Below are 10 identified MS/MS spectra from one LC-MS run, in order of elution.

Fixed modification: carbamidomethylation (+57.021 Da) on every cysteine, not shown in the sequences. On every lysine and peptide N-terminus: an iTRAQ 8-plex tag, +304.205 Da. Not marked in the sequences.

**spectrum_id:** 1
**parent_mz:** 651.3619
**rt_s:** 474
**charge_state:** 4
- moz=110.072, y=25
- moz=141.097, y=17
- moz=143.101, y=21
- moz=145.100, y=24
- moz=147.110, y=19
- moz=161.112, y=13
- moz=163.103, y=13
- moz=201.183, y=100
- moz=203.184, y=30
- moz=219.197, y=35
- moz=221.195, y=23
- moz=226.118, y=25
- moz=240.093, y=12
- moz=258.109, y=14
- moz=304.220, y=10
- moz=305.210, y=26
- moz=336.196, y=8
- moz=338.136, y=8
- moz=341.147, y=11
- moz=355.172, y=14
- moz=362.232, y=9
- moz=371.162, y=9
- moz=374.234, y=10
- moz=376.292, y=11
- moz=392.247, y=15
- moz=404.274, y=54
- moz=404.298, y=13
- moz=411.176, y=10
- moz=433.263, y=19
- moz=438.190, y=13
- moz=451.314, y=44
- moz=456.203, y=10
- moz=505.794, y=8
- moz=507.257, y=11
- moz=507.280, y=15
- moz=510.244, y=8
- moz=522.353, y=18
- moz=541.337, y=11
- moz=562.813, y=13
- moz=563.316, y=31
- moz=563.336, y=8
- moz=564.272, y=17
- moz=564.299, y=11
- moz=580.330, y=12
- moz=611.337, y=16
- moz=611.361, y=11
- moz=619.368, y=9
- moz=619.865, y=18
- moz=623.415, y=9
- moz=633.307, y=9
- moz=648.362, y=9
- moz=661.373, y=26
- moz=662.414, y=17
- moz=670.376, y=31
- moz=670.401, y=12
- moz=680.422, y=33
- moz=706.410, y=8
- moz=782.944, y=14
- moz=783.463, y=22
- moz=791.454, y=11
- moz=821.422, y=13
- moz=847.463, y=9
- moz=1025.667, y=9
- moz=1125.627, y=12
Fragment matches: 305.21 (intact tag) | 392.25 (b1) | 451.31 (y1) | 507.28 (b2) | 522.35 (y2) | 563.32 (b5++) | 611.36 (b6-NH3++) | 619.37 (int(DKA)) | 619.87 (b6++) | 623.42 (y3) | 661.37 (b7-H2O++) | 662.41 (y4-H2O) | 670.38 (b7++) | 680.42 (y4) | 782.94 (b9++) | 791.45 (y5-NH3) | 847.46 (b10++) | 1125.63 (b5)
Putative IDs:
#1 SDKADLTPQETQGTAK, secure
Share of listed intensity explained: 31%
Cleavages seen: 11 of 15

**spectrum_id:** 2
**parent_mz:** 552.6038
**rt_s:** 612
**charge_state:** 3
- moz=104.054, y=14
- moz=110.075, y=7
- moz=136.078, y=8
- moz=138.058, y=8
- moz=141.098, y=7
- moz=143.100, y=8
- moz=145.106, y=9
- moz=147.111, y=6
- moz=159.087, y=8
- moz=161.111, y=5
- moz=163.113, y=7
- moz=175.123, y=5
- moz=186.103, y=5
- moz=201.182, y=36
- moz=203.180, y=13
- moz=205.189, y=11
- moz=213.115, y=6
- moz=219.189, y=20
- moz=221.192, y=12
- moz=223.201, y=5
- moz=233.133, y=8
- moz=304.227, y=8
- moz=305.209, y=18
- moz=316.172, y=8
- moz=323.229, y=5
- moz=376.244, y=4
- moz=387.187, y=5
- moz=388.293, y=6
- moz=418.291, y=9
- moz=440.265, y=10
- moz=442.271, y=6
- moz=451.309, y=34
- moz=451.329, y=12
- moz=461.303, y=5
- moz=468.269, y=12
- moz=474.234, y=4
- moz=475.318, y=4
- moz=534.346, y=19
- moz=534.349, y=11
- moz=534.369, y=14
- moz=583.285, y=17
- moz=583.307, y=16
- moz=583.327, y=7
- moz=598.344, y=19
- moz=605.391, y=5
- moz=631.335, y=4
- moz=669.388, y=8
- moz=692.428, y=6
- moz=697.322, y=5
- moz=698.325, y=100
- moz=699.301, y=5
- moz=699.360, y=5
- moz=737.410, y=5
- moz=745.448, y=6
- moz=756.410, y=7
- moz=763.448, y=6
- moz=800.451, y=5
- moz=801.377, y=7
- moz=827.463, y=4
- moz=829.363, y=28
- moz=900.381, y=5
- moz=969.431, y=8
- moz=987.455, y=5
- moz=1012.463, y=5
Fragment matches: 104.05 (immonium M) | 136.08 (immonium Y) | 305.21 (intact tag) | 451.31 (y1) | 468.27 (b1) | 534.35 (y2-CH4SO) | 583.31 (b2) | 598.34 (y2) | 605.39 (y3-CH4SO) | 669.39 (y3) | 698.33 (b3) | 756.41 (y4) | 827.46 (y5) | 829.36 (b4) | 969.43 (b6-H2O) | 987.46 (b6)
Putative IDs:
#1 YDDMASAM[Oxidation]K, secure
Share of listed intensity explained: 43%
Cleavages seen: 8 of 8

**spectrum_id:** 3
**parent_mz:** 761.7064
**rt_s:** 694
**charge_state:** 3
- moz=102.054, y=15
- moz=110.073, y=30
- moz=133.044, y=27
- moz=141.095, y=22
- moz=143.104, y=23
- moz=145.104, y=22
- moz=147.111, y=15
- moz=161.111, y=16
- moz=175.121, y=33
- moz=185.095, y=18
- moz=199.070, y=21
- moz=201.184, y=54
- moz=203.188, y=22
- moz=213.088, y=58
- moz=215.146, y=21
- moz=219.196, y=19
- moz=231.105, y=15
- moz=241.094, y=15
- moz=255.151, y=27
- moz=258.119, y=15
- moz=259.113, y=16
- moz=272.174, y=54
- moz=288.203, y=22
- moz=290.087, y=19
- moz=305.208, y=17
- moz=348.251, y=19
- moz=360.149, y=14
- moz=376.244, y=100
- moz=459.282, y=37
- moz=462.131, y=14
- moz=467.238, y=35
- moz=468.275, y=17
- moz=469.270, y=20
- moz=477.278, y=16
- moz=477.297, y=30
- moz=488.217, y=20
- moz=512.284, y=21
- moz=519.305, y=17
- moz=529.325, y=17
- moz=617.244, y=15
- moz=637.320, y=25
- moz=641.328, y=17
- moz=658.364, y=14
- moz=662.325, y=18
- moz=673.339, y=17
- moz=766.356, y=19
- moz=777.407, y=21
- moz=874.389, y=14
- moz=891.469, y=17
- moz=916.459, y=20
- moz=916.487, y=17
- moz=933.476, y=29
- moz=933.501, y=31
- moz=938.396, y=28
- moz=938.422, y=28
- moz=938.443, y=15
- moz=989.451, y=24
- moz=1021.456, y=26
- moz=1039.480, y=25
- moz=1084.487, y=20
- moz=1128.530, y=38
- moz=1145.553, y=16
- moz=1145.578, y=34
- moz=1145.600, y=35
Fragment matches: 102.05 (immonium E) | 133.04 (immonium C(cam)) | 175.12 (y1) | 272.17 (y2) | 348.25 (a1) | 376.24 (b1) | 459.28 (b2-H2O) | 462.13 (int(CEGD)) | 477.30 (b2) | 488.22 (int(PDFQ)) | 512.28 (y4-NH3) | 529.33 (y4) | 637.32 (b3) | 641.33 (y5-NH3) | 658.36 (y5) | 673.34 (y11++) | 766.36 (b4) | 916.46 (y7-NH3) | 933.50 (y7) | 938.42 (b6) | 1021.46 (b7-H2O) | 1039.48 (b7) | 1128.53 (y9-NH3) | 1145.58 (y9)
Putative IDs:
#1 ATCEGDTVPDFQETRPR, secure
Share of listed intensity explained: 44%
Cleavages seen: 12 of 16

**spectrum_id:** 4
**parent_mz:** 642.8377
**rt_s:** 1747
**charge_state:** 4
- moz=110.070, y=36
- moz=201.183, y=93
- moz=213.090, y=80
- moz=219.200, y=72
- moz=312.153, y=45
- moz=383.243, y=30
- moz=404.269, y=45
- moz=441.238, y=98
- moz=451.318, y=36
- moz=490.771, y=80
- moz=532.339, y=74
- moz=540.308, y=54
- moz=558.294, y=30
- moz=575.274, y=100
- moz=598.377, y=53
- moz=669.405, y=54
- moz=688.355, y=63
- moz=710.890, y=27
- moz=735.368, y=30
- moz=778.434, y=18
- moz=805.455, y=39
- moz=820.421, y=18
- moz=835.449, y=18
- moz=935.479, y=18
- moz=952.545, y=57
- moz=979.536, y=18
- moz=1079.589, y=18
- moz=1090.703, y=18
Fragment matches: 110.07 (immonium H) | 312.15 (int(PDV)) | 441.24 (b6++) | 490.77 (b7++) | 532.34 (b3) | 540.31 (b8++) | 575.27 (y5) | 669.41 (b4) | 688.36 (y6) | 710.89 (b11++) | 1079.59 (b8)
Putative IDs:
#1 VAGHPDVVINNAAGNFISPSER, probable
Share of listed intensity explained: 49%
Cleavages seen: 8 of 21

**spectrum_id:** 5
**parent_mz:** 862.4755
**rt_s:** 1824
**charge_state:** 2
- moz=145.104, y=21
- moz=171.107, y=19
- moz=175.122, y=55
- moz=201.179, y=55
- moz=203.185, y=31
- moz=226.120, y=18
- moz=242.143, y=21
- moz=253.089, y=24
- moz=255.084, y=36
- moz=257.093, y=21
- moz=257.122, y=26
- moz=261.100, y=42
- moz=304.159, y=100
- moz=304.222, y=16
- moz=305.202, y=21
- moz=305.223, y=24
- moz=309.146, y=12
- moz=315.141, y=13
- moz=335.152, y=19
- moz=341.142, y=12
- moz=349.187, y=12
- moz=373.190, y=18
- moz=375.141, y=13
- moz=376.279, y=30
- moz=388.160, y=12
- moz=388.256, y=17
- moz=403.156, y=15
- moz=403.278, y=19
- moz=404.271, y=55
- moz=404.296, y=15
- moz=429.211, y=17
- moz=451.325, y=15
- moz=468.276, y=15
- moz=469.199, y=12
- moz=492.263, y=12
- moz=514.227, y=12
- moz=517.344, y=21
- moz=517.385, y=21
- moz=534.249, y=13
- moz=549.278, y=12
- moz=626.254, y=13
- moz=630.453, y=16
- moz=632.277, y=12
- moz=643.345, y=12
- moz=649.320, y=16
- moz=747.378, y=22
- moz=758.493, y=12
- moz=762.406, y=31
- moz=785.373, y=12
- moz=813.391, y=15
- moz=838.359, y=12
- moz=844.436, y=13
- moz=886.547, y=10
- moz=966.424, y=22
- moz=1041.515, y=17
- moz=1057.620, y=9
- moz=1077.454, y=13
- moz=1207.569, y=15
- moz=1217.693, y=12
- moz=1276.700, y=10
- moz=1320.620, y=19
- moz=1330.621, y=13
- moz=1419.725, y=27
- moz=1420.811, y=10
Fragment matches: 304.16 (y2) | 376.28 (a1) | 404.27 (b1) | 630.45 (b3) | 758.49 (b4) | 838.36 (y7) | 886.55 (b5) | 966.42 (y8) | 1077.45 (y9-NH3) | 1207.57 (y10) | 1320.62 (y11)
Putative IDs:
#1 VLLQQFNTGDER, probable
Share of listed intensity explained: 23%
Cleavages seen: 6 of 11

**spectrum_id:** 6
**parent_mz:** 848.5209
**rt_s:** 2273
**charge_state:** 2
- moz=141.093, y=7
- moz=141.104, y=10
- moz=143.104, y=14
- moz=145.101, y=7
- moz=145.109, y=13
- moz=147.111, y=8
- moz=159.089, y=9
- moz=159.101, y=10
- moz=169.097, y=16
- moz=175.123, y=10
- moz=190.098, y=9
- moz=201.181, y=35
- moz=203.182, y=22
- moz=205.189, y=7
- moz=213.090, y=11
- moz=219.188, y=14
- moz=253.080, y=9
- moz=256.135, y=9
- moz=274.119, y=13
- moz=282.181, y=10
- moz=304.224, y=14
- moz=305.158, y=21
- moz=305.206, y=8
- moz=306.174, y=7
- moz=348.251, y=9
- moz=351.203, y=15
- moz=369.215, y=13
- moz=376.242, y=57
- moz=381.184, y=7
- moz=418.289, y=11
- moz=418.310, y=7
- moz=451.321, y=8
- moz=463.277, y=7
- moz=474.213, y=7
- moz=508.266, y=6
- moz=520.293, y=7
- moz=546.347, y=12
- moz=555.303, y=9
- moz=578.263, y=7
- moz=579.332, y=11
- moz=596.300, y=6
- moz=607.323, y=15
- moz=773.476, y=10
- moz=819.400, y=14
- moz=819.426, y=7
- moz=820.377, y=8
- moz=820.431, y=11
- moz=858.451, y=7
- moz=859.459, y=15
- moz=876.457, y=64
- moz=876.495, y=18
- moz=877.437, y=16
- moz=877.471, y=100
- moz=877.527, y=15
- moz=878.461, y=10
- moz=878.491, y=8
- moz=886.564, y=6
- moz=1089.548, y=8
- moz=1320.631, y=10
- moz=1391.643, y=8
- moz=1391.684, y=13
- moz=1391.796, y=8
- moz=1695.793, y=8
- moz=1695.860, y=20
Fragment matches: 418.29 (b1) | 451.32 (y1) | 546.35 (b2) | 773.48 (b4) | 886.56 (b5)
Putative IDs:
#1 LQLNIVEMK, probable
Share of listed intensity explained: 5%
Cleavages seen: 5 of 8

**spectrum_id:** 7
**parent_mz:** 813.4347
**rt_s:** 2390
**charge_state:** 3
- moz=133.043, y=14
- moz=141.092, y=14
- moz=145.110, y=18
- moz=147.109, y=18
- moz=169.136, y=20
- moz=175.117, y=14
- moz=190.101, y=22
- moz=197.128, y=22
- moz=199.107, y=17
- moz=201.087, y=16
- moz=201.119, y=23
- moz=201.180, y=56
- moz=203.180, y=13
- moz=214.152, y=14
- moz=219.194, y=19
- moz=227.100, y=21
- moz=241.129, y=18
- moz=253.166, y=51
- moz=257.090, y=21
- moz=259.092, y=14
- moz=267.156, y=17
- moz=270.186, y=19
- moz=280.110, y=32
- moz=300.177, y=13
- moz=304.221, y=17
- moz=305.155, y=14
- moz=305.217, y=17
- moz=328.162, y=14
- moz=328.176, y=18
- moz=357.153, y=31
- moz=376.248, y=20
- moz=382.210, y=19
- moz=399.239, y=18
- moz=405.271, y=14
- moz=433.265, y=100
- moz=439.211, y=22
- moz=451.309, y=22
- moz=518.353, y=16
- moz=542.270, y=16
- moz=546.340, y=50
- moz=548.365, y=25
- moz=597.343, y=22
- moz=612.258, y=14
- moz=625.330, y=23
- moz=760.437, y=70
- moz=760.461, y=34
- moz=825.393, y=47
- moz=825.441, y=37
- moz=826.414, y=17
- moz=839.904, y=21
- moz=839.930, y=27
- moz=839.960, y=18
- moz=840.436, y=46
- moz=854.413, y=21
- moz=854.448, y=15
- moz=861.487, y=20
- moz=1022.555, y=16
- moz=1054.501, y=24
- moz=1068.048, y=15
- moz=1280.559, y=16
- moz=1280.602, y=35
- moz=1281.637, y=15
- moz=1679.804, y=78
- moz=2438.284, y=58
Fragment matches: 175.12 (y1) | 305.16 (y2-NH3) | 357.15 (int(PVC)) | 405.27 (a1) | 433.27 (b1) | 518.35 (a2) | 546.34 (b2) | 612.26 (y4-NH3) | 760.46 (b4) | 825.39 (y6) | 839.93 (y13++) | 840.44 (y13++ isotope) | 1054.50 (y8) | 1280.60 (y10)
Putative IDs:
#1 QLVDIREPETQPVCFFR, probable
Share of listed intensity explained: 29%
Cleavages seen: 7 of 16

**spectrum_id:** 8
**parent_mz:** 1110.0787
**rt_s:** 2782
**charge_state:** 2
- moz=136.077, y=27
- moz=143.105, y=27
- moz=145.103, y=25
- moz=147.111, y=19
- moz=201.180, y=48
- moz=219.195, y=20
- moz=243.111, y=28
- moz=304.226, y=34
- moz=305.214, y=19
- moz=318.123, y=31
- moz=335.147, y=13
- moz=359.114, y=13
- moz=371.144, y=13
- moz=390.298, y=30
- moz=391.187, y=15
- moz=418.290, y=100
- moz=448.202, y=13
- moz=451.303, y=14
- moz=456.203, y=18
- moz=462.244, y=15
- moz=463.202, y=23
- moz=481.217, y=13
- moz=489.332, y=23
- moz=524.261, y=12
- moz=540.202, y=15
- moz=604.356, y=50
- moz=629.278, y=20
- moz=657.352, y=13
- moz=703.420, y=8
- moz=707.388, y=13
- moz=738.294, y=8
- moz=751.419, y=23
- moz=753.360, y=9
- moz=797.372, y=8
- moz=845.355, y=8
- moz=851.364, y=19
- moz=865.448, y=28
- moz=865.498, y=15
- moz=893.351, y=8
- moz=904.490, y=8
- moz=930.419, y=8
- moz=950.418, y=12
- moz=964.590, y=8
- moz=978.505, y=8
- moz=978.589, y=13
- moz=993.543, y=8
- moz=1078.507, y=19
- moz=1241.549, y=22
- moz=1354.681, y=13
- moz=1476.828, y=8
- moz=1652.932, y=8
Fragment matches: 136.08 (immonium Y) | 318.12 (y2-NH3) | 335.15 (y2) | 390.30 (a1) | 418.29 (b1) | 463.20 (y3) | 489.33 (b2) | 604.36 (b3) | 751.42 (b4) | 851.36 (y7) | 865.45 (b5) | 950.42 (y8) | 1078.51 (y9) | 1241.55 (y10)
Putative IDs:
#1 LADFNIYQVSTAEQCR, secure
Share of listed intensity explained: 43%
Cleavages seen: 11 of 15

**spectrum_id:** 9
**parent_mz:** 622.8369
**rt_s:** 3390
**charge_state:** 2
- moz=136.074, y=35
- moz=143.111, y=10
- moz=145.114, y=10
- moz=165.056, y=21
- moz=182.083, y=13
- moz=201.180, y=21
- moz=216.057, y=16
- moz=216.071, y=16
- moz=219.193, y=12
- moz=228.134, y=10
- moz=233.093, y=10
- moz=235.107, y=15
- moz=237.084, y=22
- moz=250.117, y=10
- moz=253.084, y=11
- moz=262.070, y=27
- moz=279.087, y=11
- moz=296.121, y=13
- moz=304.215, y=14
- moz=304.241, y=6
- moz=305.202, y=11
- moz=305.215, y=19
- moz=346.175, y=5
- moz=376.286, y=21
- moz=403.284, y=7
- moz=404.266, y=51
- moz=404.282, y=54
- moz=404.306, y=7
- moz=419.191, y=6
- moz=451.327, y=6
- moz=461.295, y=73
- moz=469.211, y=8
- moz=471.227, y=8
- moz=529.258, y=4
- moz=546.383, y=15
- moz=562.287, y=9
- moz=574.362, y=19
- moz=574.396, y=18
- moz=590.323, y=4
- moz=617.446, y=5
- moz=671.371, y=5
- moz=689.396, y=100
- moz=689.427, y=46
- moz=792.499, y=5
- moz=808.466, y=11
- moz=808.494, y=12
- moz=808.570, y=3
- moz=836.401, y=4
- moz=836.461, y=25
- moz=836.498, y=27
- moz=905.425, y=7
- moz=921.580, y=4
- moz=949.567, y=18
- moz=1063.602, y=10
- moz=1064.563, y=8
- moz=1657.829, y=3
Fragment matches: 136.07 (immonium Y) | 182.08 (y1) | 296.12 (y2) | 305.22 (intact tag) | 376.29 (a1) | 404.28 (b1) | 461.30 (b2) | 546.38 (a3) | 574.40 (b3) | 808.49 (a5) | 836.50 (b5) | 949.57 (b6) | 1063.60 (b7)
Putative IDs:
#1 VGIDFLNY, secure
Share of listed intensity explained: 35%
Cleavages seen: 6 of 7

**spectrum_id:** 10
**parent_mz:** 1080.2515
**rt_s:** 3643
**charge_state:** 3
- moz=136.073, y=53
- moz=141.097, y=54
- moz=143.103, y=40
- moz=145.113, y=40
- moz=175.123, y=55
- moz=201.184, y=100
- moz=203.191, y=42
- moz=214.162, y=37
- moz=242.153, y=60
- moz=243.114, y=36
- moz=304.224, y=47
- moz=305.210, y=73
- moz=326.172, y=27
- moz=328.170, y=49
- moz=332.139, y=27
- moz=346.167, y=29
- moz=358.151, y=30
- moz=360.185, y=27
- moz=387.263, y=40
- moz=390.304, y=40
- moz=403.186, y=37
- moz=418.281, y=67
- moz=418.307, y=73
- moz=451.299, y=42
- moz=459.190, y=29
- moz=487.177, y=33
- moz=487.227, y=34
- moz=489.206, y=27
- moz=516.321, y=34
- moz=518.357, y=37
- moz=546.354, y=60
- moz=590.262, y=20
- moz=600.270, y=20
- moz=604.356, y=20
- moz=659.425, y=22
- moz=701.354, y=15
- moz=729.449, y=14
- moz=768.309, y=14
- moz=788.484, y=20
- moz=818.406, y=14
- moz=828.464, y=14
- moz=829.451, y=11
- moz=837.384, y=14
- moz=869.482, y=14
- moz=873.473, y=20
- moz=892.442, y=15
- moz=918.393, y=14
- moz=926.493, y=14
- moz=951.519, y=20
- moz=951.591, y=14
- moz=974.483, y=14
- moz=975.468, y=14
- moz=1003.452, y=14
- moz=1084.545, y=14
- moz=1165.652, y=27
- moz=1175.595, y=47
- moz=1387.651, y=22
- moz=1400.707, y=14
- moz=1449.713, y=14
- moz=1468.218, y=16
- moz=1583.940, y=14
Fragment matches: 136.07 (immonium Y) | 390.30 (a1) | 516.32 (y4) | 518.36 (a2) | 546.35 (b2) | 788.48 (b4) | 974.48 (y8) | 1165.65 (b7) | 1175.60 (y10) | 1387.65 (y12)
Putative IDs:
#1 LQLEYVDVVFANRPDSNTPMEEIVR, probable
Share of listed intensity explained: 19%
Cleavages seen: 7 of 24

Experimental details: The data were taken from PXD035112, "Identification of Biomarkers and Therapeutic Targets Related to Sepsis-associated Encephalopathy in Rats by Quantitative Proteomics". The specimen is from Rattus norvegicus. The study looks for brain proteins altered in sepsis-associated encephalopathy in a rat model. Rats got cecal ligation and puncture (CLP) or sham surgery, whole brains were taken 24 h later, and pooled brain lysates from both groups were compared by isobaric-labelled quantitative proteomics. The sample: strain: Sprague-Dawley; material: whole brain tissue; time: 24 h after surgery; mixed groups: cecal ligation and puncture sepsis and sham surgery. Proteins were digested with trypsin. For these measurements the instrument was TripleTOF 5600.